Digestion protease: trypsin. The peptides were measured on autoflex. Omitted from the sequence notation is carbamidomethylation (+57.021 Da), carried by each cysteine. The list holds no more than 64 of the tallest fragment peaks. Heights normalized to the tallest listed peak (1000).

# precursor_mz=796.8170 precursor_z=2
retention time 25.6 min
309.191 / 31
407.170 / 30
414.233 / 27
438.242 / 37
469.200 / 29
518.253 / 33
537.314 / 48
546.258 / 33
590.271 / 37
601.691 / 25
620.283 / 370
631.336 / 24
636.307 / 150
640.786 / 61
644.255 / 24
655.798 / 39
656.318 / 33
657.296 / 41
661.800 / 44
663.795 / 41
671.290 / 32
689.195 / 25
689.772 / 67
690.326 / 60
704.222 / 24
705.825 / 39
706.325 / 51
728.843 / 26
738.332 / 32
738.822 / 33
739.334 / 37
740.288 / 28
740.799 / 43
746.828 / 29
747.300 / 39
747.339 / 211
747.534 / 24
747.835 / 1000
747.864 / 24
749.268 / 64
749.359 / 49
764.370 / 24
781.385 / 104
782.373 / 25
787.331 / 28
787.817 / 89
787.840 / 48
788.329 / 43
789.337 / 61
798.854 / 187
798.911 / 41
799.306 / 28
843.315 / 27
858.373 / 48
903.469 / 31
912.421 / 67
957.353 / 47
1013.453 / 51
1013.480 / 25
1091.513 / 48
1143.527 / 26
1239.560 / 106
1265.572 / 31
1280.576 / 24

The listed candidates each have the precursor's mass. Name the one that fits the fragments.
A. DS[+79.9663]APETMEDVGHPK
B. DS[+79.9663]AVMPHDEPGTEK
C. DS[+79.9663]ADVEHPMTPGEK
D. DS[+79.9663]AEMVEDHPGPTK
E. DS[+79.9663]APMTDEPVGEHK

A
Matching the b and y ions to the spectrum gives 8 for A, 4 for B, 3 for C, 3 for D and 3 for E.

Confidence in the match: confident
What each peak is: 438.242 (y4), 537.314 (y5), 620.283 (y11^2+), 655.798 (y12^2+), 690.326 (y13-98^2+), 747.835 (precursor-98^2+), 764.370 (y7-17), 781.385 (y7), 787.817 (precursor-18^2+), 843.315 (b8-98), 912.421 (y8), 1013.480 (y9), 1239.560 (y11)